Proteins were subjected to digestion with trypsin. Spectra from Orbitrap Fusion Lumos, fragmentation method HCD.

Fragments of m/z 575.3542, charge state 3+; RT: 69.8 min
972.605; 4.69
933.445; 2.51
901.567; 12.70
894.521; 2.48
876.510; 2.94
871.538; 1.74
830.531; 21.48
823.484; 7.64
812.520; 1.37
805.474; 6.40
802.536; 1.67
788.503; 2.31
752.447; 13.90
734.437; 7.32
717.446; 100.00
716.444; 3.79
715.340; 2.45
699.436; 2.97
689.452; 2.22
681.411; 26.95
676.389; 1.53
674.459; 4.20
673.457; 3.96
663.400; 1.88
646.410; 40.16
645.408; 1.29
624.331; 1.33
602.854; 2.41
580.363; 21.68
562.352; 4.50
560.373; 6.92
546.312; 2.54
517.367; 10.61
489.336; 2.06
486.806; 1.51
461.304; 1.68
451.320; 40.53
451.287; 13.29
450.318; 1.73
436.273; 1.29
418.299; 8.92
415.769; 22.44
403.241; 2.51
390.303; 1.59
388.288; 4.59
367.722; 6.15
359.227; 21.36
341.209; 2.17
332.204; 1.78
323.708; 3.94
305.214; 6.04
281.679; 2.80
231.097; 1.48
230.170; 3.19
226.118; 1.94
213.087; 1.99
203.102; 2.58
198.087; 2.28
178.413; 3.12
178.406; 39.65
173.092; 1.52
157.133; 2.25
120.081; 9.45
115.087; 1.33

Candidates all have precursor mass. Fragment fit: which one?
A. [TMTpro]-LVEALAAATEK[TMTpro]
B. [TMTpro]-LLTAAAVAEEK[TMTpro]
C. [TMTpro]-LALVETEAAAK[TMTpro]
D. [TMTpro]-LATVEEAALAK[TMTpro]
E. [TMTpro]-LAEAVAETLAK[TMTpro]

A, peptide [TMTpro]-LVEALAAATEK[TMTpro].

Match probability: 99%
Labelled peaks: 173.092: int(AT) | 203.102: int(TE-CO) | 213.087: int(TE-H2O) | 231.097: int(TE) | 281.679: y2-H2O++ | 305.214: tag ion | 332.204: y3-H2O++ | 341.209: y3++ | 367.722: y4-H2O++ | 390.303: a1 | 403.241: y5-H2O++ | 418.299: b1 | 451.320: y1 | 517.367: b2 | 562.352: y2-H2O | 580.363: y2 | 646.410: b3 | 663.400: y3-H2O | 681.411: y3 | 689.452: a4 | 699.436: b4-H2O | 717.446: b4 | 734.437: y4-H2O | 752.447: y4 | 802.536: a5 | 805.474: y5-H2O | 812.520: b5-H2O | 823.484: y5 | 830.531: b5 | 876.510: y6-H2O | 894.521: y6 | 901.567: b6 | 972.605: b7